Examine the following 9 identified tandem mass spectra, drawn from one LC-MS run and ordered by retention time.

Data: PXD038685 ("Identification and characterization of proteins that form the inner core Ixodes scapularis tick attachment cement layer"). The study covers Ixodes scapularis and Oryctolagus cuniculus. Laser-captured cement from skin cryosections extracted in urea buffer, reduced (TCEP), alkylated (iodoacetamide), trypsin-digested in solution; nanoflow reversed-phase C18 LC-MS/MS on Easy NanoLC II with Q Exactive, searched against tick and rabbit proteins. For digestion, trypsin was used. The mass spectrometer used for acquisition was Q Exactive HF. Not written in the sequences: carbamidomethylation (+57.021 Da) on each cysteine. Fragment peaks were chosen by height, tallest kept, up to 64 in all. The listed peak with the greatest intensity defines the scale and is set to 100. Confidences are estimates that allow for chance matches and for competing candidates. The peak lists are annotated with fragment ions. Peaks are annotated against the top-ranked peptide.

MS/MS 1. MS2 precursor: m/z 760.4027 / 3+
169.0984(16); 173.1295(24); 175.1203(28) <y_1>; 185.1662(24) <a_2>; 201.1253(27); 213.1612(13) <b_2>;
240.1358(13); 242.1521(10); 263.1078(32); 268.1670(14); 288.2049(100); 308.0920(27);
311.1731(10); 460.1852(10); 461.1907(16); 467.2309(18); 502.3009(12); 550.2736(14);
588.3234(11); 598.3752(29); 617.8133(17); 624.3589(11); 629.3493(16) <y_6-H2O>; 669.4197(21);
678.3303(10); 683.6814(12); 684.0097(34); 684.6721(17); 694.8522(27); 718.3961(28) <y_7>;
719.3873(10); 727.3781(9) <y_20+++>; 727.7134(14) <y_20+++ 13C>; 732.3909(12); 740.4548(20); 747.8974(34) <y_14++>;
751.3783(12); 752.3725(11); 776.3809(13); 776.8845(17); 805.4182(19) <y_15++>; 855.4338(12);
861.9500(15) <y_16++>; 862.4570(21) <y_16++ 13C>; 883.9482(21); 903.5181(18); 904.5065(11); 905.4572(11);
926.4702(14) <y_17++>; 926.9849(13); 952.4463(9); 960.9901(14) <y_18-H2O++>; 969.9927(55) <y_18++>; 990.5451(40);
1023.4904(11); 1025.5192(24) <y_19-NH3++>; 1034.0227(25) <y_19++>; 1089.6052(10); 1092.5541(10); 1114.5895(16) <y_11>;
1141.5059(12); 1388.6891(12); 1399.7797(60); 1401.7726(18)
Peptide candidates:
* VLQSEIDSHRPAIDAINSSAR (prob. 90%)

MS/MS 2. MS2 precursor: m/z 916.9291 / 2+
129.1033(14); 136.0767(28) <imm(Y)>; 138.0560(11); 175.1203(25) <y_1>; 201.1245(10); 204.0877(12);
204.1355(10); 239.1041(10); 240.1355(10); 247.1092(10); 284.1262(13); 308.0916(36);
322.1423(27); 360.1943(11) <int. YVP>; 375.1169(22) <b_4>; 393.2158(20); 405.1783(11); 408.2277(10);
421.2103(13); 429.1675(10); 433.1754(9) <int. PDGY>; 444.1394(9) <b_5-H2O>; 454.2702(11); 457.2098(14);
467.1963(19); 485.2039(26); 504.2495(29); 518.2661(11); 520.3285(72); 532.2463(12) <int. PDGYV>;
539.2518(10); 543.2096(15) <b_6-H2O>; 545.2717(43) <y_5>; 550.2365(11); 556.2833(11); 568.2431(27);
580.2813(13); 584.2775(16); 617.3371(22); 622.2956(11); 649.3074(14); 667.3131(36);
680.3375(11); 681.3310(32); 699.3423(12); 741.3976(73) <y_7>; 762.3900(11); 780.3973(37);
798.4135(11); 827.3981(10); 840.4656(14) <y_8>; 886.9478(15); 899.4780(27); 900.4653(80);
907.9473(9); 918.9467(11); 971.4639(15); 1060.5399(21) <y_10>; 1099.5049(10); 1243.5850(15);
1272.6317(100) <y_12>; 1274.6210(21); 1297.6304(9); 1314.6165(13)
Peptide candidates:
* SGDDSVPDGYVPVPGSER (prob. 90%)
Protein: Serine/arginine repetitive matrix protein 1 (IscW_ISCW008868, B7Q3K6)

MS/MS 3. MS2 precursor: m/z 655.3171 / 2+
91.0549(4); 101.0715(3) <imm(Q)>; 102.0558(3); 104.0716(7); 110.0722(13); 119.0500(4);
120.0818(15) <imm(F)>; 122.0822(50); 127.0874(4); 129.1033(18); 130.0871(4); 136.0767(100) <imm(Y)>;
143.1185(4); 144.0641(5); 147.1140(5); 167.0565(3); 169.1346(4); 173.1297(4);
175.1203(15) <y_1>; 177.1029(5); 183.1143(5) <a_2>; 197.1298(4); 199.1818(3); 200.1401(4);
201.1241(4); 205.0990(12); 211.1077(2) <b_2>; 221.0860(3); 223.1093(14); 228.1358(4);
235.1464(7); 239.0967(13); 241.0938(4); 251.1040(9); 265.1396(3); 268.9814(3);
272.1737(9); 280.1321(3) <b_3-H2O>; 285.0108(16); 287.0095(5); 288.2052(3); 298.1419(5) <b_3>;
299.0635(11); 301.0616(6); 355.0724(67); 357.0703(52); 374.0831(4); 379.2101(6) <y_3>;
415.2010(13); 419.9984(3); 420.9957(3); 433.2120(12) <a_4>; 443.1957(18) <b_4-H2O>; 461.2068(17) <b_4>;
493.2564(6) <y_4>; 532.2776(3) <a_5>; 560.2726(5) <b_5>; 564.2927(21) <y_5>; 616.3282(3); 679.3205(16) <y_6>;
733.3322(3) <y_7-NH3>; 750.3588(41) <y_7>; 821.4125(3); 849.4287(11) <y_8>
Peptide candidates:
* (pyro)-QVSYVADANGFR (prob. 99%)
Protein: Cuticle protein, putative (IscW_ISCW016957, B7PBS1)

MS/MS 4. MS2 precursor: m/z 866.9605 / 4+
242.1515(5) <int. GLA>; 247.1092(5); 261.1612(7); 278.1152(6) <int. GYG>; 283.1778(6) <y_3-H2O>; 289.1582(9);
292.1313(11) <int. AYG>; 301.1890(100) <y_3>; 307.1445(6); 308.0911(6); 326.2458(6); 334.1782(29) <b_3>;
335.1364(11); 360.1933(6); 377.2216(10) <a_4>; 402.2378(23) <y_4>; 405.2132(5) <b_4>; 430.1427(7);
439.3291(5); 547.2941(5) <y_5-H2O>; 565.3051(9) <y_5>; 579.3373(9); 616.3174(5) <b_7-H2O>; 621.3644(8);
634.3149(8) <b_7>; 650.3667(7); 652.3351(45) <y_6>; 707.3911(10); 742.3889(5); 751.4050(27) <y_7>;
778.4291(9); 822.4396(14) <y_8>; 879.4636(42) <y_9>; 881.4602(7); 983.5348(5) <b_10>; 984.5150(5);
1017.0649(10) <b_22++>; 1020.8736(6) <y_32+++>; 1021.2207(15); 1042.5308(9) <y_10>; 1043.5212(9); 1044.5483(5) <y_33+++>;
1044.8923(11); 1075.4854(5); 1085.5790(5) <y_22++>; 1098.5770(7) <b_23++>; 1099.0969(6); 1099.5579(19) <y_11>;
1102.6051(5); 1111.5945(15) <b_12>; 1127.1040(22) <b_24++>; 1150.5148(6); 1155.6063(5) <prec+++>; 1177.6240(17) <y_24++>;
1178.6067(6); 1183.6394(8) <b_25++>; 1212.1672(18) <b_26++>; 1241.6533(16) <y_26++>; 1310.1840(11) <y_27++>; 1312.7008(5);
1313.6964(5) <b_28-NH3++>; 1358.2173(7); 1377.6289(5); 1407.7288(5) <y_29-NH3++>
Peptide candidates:
* YGLAGATLVHGAPSVSVRPGAAYGLGYGAVSYTPGK (prob. 99%)
Protein: Uncharacterized protein (8025896, B7P7W2)

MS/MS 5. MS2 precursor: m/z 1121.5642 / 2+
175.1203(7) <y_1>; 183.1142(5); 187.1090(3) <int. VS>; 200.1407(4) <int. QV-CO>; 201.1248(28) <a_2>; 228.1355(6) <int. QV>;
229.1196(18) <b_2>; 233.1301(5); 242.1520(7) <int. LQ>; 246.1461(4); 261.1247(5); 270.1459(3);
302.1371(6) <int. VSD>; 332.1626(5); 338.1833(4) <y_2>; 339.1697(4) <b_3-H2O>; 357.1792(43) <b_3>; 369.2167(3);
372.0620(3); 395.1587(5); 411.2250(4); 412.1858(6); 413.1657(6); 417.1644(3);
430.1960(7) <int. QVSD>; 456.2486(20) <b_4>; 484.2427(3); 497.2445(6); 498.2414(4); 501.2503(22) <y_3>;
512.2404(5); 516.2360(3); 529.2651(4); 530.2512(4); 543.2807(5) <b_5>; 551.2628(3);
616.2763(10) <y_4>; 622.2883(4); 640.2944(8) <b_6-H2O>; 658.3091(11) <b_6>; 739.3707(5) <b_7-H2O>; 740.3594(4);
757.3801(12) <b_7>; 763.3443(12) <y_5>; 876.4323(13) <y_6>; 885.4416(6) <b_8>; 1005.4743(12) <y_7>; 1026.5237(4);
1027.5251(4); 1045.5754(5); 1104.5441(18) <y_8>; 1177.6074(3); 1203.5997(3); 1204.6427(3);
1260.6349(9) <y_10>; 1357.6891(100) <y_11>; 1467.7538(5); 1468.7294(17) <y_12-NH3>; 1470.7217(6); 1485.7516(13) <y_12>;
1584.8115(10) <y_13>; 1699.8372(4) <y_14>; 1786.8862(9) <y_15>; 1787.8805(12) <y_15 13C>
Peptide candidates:
* DLQVSDVQPGVVELFDYYR (prob. 99%)

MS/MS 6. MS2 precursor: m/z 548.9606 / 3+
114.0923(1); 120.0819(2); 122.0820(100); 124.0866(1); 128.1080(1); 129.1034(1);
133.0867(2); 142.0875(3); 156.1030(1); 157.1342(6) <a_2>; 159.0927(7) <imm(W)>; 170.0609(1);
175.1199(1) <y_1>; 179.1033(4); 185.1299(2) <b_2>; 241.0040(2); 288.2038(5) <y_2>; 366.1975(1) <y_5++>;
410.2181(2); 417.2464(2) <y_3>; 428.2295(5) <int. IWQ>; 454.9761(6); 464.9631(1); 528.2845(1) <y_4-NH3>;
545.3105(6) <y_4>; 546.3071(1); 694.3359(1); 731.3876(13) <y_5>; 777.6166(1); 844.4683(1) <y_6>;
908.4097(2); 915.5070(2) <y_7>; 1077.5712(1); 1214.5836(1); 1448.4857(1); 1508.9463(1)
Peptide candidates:
* ALESTVEAIWQEIR (prob. 99%)
Protein: Talin, putative (IscW_ISCW023338, B7QM86)

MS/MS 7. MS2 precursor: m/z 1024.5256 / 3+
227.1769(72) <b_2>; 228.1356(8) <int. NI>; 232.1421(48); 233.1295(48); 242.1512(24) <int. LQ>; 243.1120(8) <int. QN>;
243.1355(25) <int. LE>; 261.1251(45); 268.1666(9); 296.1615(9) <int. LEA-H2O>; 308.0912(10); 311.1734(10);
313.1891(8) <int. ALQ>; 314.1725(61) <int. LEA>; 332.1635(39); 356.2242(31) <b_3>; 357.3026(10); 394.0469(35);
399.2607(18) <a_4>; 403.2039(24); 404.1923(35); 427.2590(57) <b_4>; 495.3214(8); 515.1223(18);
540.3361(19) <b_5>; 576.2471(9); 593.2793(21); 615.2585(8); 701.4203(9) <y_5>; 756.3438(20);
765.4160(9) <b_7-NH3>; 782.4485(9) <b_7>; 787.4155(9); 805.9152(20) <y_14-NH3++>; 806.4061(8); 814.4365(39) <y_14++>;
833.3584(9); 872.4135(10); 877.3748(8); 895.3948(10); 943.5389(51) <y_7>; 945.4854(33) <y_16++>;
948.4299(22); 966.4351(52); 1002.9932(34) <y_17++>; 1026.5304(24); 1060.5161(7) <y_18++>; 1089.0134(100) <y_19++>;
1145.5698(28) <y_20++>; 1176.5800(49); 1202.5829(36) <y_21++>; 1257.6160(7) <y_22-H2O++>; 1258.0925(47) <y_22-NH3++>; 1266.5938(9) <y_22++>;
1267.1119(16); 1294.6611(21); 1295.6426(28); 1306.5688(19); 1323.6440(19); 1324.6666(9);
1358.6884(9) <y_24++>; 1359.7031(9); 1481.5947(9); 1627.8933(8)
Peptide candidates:
* LLEALQNIGDDFDQLAEAGDLEEQLRR (prob. 90%)

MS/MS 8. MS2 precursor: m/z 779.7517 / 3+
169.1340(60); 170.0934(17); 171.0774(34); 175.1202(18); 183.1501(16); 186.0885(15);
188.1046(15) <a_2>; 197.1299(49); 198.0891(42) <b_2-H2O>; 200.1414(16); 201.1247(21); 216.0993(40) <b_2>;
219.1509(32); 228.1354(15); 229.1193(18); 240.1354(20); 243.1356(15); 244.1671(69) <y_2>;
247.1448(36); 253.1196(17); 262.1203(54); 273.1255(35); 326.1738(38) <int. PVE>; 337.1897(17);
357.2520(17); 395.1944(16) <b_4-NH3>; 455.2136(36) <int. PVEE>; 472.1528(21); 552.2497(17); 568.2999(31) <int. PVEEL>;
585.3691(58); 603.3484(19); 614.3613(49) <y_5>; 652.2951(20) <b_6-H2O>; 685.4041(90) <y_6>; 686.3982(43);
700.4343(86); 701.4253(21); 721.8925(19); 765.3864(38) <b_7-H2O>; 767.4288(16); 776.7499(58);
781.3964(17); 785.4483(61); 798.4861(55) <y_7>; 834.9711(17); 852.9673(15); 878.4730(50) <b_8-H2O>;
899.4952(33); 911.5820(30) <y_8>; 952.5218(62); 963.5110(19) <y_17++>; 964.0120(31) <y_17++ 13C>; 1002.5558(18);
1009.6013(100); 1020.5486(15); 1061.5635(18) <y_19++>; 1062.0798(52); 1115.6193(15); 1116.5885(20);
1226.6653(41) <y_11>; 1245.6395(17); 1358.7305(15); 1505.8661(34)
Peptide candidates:
* QSPVEELLSQADELIANQKPK (prob. 90%)
Protein: Titin, putative (IscW_ISCW017763, B7PGA5)

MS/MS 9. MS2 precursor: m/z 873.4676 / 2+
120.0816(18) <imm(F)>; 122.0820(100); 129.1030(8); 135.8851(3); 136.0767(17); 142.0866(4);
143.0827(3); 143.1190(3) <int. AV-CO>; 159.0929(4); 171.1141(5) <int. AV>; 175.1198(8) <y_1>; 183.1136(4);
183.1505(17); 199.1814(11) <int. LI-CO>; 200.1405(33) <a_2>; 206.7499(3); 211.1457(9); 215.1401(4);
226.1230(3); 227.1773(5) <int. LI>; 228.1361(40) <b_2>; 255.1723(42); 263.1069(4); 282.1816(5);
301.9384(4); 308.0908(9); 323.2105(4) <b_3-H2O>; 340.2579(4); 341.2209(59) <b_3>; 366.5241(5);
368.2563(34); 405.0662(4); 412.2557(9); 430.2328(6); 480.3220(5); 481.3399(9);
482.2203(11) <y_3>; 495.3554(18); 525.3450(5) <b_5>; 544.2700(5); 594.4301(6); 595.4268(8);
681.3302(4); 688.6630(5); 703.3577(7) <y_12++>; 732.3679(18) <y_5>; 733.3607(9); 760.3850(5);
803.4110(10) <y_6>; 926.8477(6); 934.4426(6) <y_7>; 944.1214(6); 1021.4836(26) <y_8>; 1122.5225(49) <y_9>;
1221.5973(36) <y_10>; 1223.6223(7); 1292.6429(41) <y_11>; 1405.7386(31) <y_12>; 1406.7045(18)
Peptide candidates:
* NLILAVTSMAHIFCR (prob. 99%)
Protein: Vitellogenin domain-containing protein (IscW_ISCW004526, B7PH02)